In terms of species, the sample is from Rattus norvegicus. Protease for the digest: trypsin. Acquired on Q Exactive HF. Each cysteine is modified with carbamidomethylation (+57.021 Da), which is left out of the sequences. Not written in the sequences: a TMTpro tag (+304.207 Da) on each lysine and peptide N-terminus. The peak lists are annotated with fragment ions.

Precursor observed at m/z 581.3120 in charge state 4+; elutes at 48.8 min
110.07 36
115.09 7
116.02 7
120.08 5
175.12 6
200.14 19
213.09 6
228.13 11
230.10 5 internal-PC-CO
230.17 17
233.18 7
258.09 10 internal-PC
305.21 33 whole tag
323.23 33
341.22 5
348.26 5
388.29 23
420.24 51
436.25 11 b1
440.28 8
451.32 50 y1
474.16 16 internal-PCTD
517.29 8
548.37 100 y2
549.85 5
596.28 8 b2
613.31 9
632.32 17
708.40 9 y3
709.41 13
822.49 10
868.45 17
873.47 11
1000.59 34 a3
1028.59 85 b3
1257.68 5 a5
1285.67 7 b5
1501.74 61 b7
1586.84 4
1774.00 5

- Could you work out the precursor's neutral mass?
  2321.219 Da, which is the difference m/z − 1.00728 multiplied by 4.

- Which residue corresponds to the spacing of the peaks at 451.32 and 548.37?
  Measured gap 97.05 versus residue mass 97.05: a match to proline (P).

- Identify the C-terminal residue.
  Lysine, K.

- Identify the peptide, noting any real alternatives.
  MCKPCTDICPK
Posterior probability: 0.99